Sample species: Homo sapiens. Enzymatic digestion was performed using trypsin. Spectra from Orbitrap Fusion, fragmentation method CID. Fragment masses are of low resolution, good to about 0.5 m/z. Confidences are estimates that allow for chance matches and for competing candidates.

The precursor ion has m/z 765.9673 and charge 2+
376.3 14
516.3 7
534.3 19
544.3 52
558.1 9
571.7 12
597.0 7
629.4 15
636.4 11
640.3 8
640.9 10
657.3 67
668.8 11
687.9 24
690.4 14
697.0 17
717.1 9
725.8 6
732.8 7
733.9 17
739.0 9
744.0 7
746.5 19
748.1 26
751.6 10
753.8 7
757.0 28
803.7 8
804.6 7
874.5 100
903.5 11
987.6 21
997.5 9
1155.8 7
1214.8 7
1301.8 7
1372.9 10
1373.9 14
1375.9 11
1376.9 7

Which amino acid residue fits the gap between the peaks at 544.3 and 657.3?
The step is 113.0; leucine or isoleucine (L/I) has residue mass 113.1 and matches it.

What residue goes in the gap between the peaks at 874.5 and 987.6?
The separation is 113.1, consistent with leucine or isoleucine (L/I) at residue mass 113.1.

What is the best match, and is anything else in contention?
#1 (+229.16)-SGK(+42.01)LPSGVSAK(+229.16)	99%

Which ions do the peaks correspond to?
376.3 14 y1
516.3 7 ?
534.3 19 y3
544.3 52 b3
558.1 9 ?
571.7 12 ?
597.0 7 ?
629.4 15 a4
636.4 11 ?
640.3 8 b4-17
640.9 10 ?
657.3 67 b4
668.8 11 ?
687.9 24 ?
690.4 14 y5
697.0 17 ?
717.1 9 ?
725.8 6 ?
732.8 7 ?
733.9 17 ?
739.0 9 ?
744.0 7 ?
746.5 19 ?
748.1 26 ?
751.6 10 ?
753.8 7 ?
757.0 28 p-18(2+)
803.7 8 ?
804.6 7 ?
874.5 100 y7
903.5 11 ?
987.6 21 y8
997.5 9 b8
1155.8 7 b10
1214.8 7 y10
1301.8 7 ?
1372.9 10 ?
1373.9 14 ?
1375.9 11 ?
1376.9 7 ?

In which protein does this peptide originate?
RRP12-like protein (RRP12, Q5JTH9), residues 4 to 14.